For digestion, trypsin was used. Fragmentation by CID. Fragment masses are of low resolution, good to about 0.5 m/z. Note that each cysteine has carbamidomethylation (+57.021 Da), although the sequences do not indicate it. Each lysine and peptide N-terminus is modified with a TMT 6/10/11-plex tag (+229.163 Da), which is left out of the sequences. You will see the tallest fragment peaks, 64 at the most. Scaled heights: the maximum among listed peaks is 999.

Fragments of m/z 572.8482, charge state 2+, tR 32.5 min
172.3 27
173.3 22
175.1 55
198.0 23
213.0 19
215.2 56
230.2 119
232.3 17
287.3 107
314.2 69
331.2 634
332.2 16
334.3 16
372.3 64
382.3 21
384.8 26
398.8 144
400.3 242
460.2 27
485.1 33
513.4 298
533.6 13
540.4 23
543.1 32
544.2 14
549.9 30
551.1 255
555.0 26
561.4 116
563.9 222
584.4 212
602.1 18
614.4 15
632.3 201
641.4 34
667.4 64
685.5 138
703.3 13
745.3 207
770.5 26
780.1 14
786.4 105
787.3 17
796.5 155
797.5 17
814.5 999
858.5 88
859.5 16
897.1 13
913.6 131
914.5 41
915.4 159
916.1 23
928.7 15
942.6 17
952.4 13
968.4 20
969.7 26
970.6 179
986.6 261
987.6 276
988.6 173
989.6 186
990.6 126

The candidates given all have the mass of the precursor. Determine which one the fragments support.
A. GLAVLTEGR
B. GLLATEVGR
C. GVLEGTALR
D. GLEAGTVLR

B, sequence GLLATEVGR. Matching the b and y ions to the spectrum gives 8 for A, 17 for B, 8 for C and 6 for D.

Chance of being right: 99%
Peak labels: y1 = 175.1, y3 = 331.2, y4 = 460.2, y5 = 561.4, y6 = 632.3, y7 = 745.3, y8 = 858.5, b1 = 287.3, b2 = 400.3, b3 = 513.4, b4 = 584.4, b5 = 685.5, b6 = 814.5, b7 = 913.6, b8 = 970.6, y2-NH3 = 215.2, y3-NH3 = 314.2, b2-H2O = 382.3, b5-H2O = 667.4, b6-H2O = 796.5, a2 = 372.3, precursor-H2O²⁺ = 563.9, b6-H2O isotope = 797.5, y8 isotope = 859.5, b7 isotope = 914.5